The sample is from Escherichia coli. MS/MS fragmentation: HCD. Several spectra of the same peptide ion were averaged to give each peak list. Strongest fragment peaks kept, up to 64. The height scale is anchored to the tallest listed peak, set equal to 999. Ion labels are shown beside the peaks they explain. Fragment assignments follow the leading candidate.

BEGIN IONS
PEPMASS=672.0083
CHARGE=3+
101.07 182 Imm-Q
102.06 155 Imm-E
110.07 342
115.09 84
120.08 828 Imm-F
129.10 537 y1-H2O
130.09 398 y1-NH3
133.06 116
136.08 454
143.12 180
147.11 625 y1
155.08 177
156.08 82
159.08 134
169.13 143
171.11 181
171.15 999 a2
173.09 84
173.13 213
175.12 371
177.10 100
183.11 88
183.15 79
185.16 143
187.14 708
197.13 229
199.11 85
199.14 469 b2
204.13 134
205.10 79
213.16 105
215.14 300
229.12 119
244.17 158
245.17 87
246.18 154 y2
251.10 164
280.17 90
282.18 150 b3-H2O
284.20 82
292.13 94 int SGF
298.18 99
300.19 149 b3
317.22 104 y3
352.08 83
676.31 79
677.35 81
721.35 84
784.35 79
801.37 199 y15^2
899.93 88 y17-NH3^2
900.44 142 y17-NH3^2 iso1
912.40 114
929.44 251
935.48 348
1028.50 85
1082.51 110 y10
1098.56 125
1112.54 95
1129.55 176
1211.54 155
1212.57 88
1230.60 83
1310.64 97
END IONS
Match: VVTLSGFVESQAQAEEAVK, carrying a sodium ion in place of a proton (+21.982 Da) at an undetermined site (99%)
From protein: Osmotically-inducible protein Y (osmY, P0AFH8)
Protein positions: 86-104
Species: Escherichia coli